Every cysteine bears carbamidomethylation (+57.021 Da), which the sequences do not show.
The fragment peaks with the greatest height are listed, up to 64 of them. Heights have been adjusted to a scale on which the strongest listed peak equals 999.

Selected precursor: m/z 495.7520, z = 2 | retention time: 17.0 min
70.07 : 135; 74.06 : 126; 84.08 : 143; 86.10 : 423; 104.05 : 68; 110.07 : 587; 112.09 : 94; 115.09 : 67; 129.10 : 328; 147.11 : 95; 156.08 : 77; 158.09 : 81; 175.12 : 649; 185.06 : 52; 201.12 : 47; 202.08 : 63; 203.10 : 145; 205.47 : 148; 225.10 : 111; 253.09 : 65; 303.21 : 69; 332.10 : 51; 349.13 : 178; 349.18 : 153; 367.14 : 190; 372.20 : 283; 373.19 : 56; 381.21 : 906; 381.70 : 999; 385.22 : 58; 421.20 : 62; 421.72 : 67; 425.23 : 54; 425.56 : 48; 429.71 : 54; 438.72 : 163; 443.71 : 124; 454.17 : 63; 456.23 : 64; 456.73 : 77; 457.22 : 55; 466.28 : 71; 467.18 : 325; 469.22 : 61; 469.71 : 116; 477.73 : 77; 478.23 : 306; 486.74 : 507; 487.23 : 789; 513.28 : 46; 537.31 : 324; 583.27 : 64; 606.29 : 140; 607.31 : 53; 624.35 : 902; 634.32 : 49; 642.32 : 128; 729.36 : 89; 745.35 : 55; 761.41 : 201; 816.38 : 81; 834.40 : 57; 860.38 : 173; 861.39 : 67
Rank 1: IDRQESSR [99%]
Modifications: none | Formula: C38H67N15O16 | Calculated monoisotopic mass: 989.4890 Da | Share of listed intensity explained: 37% | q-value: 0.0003 | Organism: Homo sapiens | Neutral mass: 989.489 Da | Order not fixed by the main ion series: I1-D2
What each peak is: 175.12 -> y1; 349.18 -> y3; 478.23 -> y4; 606.29 -> y5; 381.70 -> y6 2+; 385.22 -> b3; 513.28 -> b4; 642.32 -> b5; 729.36 -> b6; 816.38 -> b7; 158.09 -> y1-NH3; 745.35 -> y6-NH3; 373.19 -> y6-NH3 2+; 860.38 -> y7-NH3; 201.12 -> a2; 487.23 -> precursor-NH3 2+; 86.10 -> Imm-L/I; 112.09 -> Imm-R-NH3

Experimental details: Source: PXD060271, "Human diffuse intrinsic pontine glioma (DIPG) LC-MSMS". Origin (species): Homo sapiens. Digestion of the proteins employed trypsin. Acquired on Q Exactive HF with HCD.